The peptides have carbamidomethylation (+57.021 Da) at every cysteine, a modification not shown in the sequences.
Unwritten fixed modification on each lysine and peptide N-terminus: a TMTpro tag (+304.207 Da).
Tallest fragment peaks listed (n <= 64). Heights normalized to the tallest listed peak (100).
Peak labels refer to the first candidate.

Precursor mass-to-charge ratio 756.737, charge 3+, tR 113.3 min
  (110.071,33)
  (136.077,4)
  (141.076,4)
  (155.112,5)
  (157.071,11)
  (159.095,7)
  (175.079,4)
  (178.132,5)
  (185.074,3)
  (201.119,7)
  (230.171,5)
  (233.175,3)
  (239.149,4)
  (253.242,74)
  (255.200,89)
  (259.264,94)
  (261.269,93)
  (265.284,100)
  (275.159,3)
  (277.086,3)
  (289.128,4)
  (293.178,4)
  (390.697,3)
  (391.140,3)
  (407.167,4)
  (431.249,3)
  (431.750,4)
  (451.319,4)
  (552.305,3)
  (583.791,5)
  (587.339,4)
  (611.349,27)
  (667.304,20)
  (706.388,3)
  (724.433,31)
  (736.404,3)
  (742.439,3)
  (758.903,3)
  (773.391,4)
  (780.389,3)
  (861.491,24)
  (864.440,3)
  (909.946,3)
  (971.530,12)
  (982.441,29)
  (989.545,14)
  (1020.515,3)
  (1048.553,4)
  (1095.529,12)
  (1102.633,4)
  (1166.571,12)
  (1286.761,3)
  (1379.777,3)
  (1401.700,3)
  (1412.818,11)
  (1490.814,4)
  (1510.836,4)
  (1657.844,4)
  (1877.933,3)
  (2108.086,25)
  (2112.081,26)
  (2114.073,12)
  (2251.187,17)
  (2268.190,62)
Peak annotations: 2268.19 is precursor; 110.07 is imm H; 724.43 is y3; 982.44 is b6; 611.35 is y2; 861.49 is y4; 667.30 is b3; 989.55 is y5; 1095.53 is b7; 1166.57 is b8; 1657.84 is b12; 451.32 is y1; 1102.63 is y6; 587.34 is y7++; 780.39 is b4; 431.25 is y4++; 1286.76 is y8; 736.40 is y10-NH3++
Call: SCDISDLALQHLCK (confident)
Modified residues: only the fixed ones; Elemental formula: C84[13C]14H164N22[15N]4O30S2; Calculated mass: 2267.1899 Da; Backbone bonds with an ion: 10 of 13; Observed mass: 2267.189 Da

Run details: The sample comes from Cricetulus griseus. Experimental condition: run type: fraction series; strain: CHO-K1 GS; material: cells; extract: tryptic peptides, high pH reversed-phase fraction; fraction: fraction 3. The proteins were cleaved with trypsin. The data come from timsTOF Pro.